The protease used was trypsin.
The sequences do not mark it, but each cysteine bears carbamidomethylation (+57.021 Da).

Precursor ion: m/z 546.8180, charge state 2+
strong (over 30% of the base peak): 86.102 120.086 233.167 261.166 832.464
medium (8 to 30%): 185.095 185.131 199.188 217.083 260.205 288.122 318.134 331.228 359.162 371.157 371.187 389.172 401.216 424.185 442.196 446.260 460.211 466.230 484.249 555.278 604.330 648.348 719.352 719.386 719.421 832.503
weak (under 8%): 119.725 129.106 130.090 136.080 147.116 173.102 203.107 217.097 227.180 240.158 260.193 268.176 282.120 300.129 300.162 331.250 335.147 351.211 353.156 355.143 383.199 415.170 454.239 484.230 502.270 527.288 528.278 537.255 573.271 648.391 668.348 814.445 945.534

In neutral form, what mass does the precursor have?
Subtract 1.00728 from the m/z and multiply the result by 2: 1091.621 Da.

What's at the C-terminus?
K, lysine.

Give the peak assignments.
260.193 is y2, 331.228 is y3, 446.260 is y4, 648.348 is y6, 719.386 is y7, 832.464 is y8, 945.534 is y9, 814.445 is y8-H2O, 233.167 is a2

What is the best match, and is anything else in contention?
{"FLLATTDALK": "99%"}

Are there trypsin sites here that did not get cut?
No missed cleavages.

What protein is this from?
DNA polymerase III subunit gamma/tau (dnaX, A0AB36S1S1, Helicobacter pylori), residues 150 to 159; it is shared, with other genes numbering 2.